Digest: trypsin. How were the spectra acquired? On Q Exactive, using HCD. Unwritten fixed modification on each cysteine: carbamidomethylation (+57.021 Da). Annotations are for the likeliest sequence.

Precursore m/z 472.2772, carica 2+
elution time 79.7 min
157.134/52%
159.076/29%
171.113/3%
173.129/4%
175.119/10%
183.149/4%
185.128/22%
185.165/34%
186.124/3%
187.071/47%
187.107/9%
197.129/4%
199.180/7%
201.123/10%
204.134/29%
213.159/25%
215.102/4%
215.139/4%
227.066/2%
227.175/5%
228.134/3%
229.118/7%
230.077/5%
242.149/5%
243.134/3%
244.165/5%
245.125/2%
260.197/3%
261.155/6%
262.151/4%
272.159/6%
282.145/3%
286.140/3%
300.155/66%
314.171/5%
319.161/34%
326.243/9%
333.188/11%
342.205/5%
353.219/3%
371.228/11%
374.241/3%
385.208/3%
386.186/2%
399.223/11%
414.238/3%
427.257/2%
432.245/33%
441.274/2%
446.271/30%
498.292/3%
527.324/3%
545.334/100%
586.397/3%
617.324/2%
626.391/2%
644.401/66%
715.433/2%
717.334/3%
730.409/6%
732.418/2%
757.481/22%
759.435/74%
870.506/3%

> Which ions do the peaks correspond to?
y2 +GK = 204.13; y3 +D = 319.16; y4 +I = 432.25; y5 +I = 545.33; y6 +V = 644.40; y7 +L = 757.48; b2 +GE = 187.07; b3 +L = 300.16; b4 +V = 399.22; y2-H2O = 186.12; y2-NH3 = 187.11; y4-H2O = 414.24; y5-H2O = 527.32; y6-H2O = 626.39; b3-H2O = 282.15; a2 = 159.08; a3 = 272.16; a4 = 371.23; int. LV-CO = 185.17; int. II-CO = 199.18; int. ID-CO = 201.12; int. LV = 213.16; int. EL-CO = 215.14; int. II = 227.18; int. ID = 229.12; int. EL = 243.13; int. IDG = 286.14; int. LVI = 326.24; int. ELV = 342.21; int. VIID = 441.27

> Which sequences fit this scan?
GELVIIDGK (confident, 99%)

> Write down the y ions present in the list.
y2, y3, y4, y5, y6 and y7.

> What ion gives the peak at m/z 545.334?
The m/z 545.334 peak is y5, meaning the last 5 residues (IIDGK), charge 1+.